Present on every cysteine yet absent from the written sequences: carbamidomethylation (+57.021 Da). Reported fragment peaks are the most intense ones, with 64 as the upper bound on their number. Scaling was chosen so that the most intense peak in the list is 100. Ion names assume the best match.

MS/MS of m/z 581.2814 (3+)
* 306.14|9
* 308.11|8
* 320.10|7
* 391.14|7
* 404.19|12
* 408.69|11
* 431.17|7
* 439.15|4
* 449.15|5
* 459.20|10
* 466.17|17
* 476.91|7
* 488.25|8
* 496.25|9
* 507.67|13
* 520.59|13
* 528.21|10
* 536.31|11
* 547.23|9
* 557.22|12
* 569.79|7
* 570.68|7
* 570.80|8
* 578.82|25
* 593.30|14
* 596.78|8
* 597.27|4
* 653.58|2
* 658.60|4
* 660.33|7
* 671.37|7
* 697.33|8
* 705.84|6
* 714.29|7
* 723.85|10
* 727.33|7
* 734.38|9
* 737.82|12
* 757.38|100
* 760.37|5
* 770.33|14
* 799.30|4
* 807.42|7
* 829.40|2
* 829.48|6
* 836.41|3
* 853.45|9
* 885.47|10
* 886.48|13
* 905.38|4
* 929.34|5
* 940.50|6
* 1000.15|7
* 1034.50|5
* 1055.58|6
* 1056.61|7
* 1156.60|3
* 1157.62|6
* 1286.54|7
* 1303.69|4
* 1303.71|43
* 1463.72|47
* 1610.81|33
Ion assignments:
- int. FC, 308.11
- b3, 439.15
- y10^2, 578.82
- b10-H2O^2, 597.27
- y5, 660.33
- y12-NH3^2, 723.85
- y6, 757.38
- y7, 885.47
- y9, 1055.58
- y11, 1303.71
- y12, 1463.72
- y13, 1610.81
Peptide candidates:
1) MFCFTGLKPEQVER [99%]
Calculated mass: 1740.8327 Da; Backbone bonds with an ion: 8 of 13; Protein: Aspartate aminotransferase, mitochondrial (Got2, P05202); Residues: 380-393; Protein's organism: Mus musculus; Precursor neutral mass: 1740.822 Da; Peptide ends: one end was not made by the enzyme

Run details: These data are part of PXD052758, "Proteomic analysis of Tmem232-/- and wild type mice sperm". Biological source: Mus musculus. Sample conditions: material: sperm from caudal epididymis; time: 8 weeks old; multiplexed genotypes: Tmem232 knockout and wild type. The protein sample was treated with trypsin for digestion. Spectrometer: timsTOF Pro. The peak lists were processed by MaxQuant, which moves fragments of known charge to their 1+ m/z.